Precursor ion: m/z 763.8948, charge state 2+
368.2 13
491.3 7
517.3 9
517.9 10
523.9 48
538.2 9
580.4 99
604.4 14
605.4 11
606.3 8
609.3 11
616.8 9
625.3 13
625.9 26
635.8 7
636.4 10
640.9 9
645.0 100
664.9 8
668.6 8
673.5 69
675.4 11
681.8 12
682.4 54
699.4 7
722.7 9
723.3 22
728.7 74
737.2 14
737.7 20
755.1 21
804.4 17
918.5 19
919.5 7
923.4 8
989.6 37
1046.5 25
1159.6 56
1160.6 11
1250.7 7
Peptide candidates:
1) [+304.2071]-WIAENAGLEGY - 99%
Chemical formula: C64[13C]7H104N14[15N]2O21 | Bond coverage: 8 of 10 | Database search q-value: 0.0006 | Precursor neutral mass: 1525.775 Da | Specificity: one end was not made by the enzyme | Stretches of unproven order: E9-Y11
Peak identities:
y(3) 368.2
b(1) 491.3
y(5) 538.2
b(2) 604.4
y(6) 609.3
b(3) 675.4
y(7) 723.3
precursor-H2O²⁺ 755.1
b(4) 804.4
b(5) 918.5
b(5) isotope 919.5
y(9) 923.4
b(6) 989.6
b(7) 1046.5
b(8) 1159.6
b(8) isotope 1160.6

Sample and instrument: organism=Streptomyces formicae. The protease used was trypsin. The instrument in this experiment was Orbitrap Eclipse; ions were fragmented by CID. Low-resolution MS/MS; allow 0.5 m/z on fragment masses.